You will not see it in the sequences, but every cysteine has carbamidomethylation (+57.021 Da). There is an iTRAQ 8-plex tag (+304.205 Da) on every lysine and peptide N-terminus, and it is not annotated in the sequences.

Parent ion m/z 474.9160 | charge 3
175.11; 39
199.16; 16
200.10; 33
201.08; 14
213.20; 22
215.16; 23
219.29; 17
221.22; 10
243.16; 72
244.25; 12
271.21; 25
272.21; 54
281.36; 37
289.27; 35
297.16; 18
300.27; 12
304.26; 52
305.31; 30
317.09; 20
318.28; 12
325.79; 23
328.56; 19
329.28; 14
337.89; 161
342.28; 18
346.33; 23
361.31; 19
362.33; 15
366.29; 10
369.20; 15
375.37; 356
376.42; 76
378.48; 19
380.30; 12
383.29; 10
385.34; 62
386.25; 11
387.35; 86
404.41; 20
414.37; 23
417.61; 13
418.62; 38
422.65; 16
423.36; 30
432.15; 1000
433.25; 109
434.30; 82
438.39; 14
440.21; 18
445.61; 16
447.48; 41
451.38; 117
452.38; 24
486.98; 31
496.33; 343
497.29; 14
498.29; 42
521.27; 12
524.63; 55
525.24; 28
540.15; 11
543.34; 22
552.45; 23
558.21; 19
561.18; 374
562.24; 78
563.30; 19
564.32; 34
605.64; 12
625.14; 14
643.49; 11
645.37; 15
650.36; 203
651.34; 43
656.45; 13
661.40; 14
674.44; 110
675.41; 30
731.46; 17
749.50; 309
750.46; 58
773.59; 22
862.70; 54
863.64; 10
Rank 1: ESEVLEGAER (99%)
Calculated mass: 1421.7305 Da
Cleavages seen: 7 of 9
Observed mass: 1421.726 Da
Order not shown by the fragments: E1-E3
Ions assigned: {"y1": 175.11, "y5^2": 281.36, "y2": 304.26, "y6^2": 337.89, "y3": 375.37, "y3+i": 376.42, "y7^2": 387.35, "y4-H2O": 414.37, "y4 or b5^2": 432.15, "b6^2": 496.33, "y5": 561.18, "y5+i": 562.24, "b3": 650.36, "b3+i": 651.34, "y6": 674.44, "y6+i": 675.41, "b4": 749.50, "b4+i": 750.46, "y7": 773.59, "b5": 862.70, "b5+i": 863.64}

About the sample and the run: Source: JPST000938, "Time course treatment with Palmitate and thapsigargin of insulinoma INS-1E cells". Biological source: Rattus rattus. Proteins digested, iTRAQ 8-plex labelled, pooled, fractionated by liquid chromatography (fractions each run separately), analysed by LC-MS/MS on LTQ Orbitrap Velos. Digest: trypsin. Spectra were recorded on LTQ Orbitrap Velos using CID fragmentation. The fragment scans are low resolution (about ±0.5 m/z).